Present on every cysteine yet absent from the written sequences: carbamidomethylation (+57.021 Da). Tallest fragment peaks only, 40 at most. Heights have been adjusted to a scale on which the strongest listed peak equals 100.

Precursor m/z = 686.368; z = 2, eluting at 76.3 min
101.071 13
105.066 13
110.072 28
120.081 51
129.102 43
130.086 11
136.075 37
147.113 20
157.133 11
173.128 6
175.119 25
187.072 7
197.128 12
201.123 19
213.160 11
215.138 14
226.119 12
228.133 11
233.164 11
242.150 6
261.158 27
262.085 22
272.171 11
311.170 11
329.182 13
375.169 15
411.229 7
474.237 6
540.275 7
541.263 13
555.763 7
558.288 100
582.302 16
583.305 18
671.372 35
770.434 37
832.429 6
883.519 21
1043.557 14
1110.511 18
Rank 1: AGVTCIVLPAENK, very strong
Elemental formula: C59H102N16O19S; Calculated monoisotopic mass: 1370.7228 Da; Explained intensity: 60%; Backbone bonds with an ion: 8 of 12; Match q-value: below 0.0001; Protein match: Lon protease homolog, mitochondrial (LONP1, P36776); Protein positions: 905-917; Species: Homo sapiens; Neutral mass: 1370.721 Da; Residues the ladder does not order: A1-V3, P9-E11
Annotation: 101.071 (a_2), 129.102 (y_1-H2O), 130.086 (y_1-NH3), 147.113 (y_1), 173.128 (internal VT-CO), 201.123 (internal VT), 213.160 (internal IV), 228.133 (b_3), 261.158 (y_2), 262.085 (internal TC), 311.170 (b_4-H2O), 329.182 (b_4), 375.169 (internal TCI), 474.237 (internal VTCI), 540.275 (y_5-H2O), 541.263 (y_5-NH3), 558.288 (y_5), 671.372 (y_6), 770.434 (y_7), 883.519 (y_8), 1043.557 (y_9)

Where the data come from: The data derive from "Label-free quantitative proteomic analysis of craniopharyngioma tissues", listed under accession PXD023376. Source organism: Homo sapiens. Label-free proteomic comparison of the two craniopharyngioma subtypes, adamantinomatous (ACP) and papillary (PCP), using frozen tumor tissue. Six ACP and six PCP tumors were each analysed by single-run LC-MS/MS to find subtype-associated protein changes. The sample: material: tumor tissue; clinical group: adamantinomatous craniopharyngioma. Enzyme: trypsin. How were the spectra acquired? On Q Exactive Plus, using HCD.